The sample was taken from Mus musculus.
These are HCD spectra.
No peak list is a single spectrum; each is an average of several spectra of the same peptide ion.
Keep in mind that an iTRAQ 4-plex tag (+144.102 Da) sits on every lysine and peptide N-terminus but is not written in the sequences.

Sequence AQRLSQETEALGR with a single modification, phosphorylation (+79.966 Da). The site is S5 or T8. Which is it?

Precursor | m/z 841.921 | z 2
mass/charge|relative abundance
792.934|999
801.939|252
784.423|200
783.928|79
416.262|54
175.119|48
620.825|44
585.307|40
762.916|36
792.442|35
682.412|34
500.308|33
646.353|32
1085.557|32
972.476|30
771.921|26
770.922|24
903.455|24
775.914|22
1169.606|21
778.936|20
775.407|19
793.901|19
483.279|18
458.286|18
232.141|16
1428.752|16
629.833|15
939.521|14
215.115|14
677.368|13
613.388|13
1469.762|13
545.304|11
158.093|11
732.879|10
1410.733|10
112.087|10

There is a fit between y6+ at 646.353 and y8+ at 903.455 and S5, and none between y6+ at 646.353 and y8+ at 903.455 and T8. Site = S5; peptide = AQRLS[Phospho]QETEALGR.

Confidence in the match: almost certain
Identified fragments: 175.119 [y1+] | 232.141 [y2+] | 416.262 [y4+] | 545.304 [y5+] | 646.353 [y6+] | 903.455 [y8+] | 500.308 [b3+] | 613.388 [b4+] | 158.093 [y1-NH3+] | 215.115 [y2-NH3+] | 972.476 [y9-H3PO4+] | 1085.557 [y10-H3PO4+] | 483.279 [b3-NH3+] | 682.412 [b5-H3PO4+] | 939.521 [b7-H3PO4+] | 1169.606 [b9-H3PO4+] | 585.307 [b9-H3PO4++] | 620.825 [b10-H3PO4++] | 677.368 [b11-H3PO4++] | 792.934 [prec-H3PO4++] | 112.087 [Imm-R-NH3]